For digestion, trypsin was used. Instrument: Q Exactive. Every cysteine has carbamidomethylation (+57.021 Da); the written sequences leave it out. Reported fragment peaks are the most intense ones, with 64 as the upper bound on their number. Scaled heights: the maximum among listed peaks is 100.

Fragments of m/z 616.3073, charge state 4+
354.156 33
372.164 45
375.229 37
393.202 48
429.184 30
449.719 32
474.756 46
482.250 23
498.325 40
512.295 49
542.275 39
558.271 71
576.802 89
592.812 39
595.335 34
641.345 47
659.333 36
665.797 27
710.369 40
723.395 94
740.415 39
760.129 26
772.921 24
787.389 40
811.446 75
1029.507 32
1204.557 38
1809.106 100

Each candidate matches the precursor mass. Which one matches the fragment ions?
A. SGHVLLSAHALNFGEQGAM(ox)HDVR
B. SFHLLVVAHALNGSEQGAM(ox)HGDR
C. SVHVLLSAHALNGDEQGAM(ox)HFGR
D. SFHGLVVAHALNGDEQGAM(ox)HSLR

(D)

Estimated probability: 0.99
Matched peaks: 354.156 b3-H2O, 372.164 b3, 375.229 y3, 429.184 b4, 449.719 y8-NH3^2+, 474.756 b9^2+, 512.295 y4, 542.275 b5, 595.335 y5-CH4SO, 641.345 b6, 659.333 y5, 665.797 y12^2+, 723.395 y7-CH4SO, 740.415 b7, 787.389 y7, 811.446 b8